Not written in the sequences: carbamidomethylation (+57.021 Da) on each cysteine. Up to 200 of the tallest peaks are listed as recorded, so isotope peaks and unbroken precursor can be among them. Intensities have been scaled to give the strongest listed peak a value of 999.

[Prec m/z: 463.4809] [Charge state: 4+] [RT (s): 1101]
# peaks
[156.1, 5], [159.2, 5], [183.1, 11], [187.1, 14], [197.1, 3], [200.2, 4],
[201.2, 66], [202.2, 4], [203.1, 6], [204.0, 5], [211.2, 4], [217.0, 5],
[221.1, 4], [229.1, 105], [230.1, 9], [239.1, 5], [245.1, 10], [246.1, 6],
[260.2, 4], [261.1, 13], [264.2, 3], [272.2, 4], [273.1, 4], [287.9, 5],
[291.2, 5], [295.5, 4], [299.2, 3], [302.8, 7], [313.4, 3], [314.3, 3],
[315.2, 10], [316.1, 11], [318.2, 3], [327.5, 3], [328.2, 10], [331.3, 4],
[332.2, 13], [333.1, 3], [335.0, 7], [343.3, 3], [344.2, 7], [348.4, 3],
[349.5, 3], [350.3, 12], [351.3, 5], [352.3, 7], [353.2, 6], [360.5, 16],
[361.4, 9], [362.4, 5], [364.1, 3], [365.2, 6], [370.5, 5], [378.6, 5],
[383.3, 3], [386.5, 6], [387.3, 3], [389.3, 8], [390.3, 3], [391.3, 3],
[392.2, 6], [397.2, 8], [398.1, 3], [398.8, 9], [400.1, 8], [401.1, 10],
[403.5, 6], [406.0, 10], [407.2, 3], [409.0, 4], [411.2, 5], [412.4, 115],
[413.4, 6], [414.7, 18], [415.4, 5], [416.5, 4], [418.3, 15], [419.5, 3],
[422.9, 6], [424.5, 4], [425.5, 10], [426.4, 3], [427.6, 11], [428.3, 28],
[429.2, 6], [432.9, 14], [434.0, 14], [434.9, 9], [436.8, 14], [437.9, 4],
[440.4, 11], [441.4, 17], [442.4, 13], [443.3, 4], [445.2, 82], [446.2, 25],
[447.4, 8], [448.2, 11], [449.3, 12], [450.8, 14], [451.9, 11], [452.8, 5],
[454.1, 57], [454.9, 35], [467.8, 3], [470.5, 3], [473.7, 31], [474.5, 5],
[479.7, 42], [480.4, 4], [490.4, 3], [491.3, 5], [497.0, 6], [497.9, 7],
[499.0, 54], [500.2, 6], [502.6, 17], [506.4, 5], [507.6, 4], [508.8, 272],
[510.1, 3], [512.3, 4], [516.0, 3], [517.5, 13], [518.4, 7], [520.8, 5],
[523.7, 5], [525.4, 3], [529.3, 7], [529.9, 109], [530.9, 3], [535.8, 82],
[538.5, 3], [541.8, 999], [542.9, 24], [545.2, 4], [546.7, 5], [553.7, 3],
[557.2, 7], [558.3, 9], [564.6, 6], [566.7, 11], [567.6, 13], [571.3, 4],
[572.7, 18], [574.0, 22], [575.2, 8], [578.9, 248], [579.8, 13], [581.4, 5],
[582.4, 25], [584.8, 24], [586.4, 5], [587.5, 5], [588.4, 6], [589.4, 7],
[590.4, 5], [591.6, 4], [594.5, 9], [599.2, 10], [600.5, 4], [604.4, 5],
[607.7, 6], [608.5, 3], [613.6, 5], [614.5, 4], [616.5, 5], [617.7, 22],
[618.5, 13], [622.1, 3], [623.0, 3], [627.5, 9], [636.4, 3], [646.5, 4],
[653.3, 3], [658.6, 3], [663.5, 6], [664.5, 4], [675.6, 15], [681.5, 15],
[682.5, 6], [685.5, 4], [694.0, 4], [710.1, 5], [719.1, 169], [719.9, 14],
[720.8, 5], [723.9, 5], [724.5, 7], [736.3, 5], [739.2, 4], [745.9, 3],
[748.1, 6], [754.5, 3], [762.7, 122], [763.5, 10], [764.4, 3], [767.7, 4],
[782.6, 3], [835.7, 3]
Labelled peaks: {"499.0": "y8^2", "412.4": "y10^3 +TH", "719.1": "y12^2 +SD", "479.7": "y12^3", "762.7": "y13^2 +S", "508.8": "y13^3", "541.8": "y14^3 +V", "584.8": "y15^3 +E", "229.1": "b2 +VE", "428.3": "b8^2", "535.8": "y14-18^3", "578.9": "y15-18^3", "201.2": "a2"}
Best match: VEVSSDTHPFYTGRQK - fairly high, 95%
Modified residues: none
Molecular formula: C81H123N23O27
Mass error: -0.7 ppm
Taxon: Bacillus subtilis
Observed mass: 1849.894 Da
Residues whose order the peaks leave open: S5-D6, T7-H8, P9-K16

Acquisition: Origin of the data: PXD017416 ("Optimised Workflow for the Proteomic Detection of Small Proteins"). Organism: Bacillus subtilis subsp. subtilis str. 168. Protease used: trypsin. Acquired with CID fragmentation. Fragment m/z values are accurate only to about 0.5.